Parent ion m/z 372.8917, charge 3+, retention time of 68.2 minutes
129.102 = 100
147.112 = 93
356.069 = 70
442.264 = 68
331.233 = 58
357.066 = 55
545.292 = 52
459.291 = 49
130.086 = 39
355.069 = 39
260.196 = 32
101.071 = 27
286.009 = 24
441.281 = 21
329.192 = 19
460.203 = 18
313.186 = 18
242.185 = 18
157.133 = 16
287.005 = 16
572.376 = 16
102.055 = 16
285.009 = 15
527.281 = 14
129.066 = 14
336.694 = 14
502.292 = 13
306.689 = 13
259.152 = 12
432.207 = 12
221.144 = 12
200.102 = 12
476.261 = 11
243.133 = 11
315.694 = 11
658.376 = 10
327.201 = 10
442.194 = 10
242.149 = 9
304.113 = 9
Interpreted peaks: 129.10 (y(1)-H2O), 147.11 (y(1)), 442.26 (y(4)-NH3), 331.23 (y(3)), 545.29 (b(5)), 459.29 (y(4)), 130.09 (y(1)-NH3), 260.20 (y(2)), 101.07 (Imm-Q), 441.28 (y(4)-H2O), 313.19 (internal LQA), 242.19 (b(2)), 572.38 (y(5)), 102.06 (Imm-E), 527.28 (b(5)-H2O), 502.29 (y(9)++), 432.21 (internal KSSE), 200.10 (internal QA), 243.13 (internal EL), 658.38 (b(6)), 242.15 (internal LQ), 304.11 (internal SSE)
Interpretation: LKSSELQAIK (0.99)
Theoretical neutral mass: 1115.6550 Da | Explained intensity: 65% | Species: Homo sapiens | Neutral mass: 1115.653 Da | Order taken from the database: S3-E5

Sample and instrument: The origin of the sample is Homo sapiens. Recorded for this sample: strain: K562; material: nuclei; treatment: UV crosslinking; dose: 0.4 J/cm2 UVC; extract: serial poly(A) RNA interactome capture; method: nanoLC-MS/MS Q Exactive Plus, data-dependent; fraction: strong anion exchange pH 11. Proteins were proteolysed with trypsin. The experiment used HCD for fragmentation.